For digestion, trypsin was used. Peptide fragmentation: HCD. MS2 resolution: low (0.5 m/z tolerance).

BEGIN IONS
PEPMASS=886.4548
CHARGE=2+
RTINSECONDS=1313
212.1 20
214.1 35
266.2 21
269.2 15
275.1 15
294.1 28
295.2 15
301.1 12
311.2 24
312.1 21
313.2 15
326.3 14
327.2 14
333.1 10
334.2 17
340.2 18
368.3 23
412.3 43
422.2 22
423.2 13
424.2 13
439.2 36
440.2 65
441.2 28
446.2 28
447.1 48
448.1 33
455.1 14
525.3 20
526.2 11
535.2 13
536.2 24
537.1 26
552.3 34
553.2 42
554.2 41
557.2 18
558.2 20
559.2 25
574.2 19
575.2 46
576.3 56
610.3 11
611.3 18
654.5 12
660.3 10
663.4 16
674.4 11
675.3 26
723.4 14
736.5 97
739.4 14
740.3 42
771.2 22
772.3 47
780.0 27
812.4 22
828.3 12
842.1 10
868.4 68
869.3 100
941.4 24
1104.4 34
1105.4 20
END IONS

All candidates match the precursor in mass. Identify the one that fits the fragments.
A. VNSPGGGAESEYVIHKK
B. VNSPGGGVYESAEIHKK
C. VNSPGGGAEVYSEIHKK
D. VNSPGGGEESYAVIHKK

Option B, VNSPGGGVYESAEIHKK. Count of matched b and y ions: 8 for A, 13 for B, 10 for C and 8 for D.

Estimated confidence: confident, 99%
Marked peaks: b2 = 214.1; y2 = 275.1; b3 = 301.1; y3 = 412.3; b5 = 455.1; y4 = 525.3; b7-NH3 = 552.3; y9^2 = 553.2; y5 = 654.5; y14^2 = 736.5; y15^2 = 780.0; y7 = 812.4; y8 = 941.4; y9 = 1104.4; y9+i = 1105.4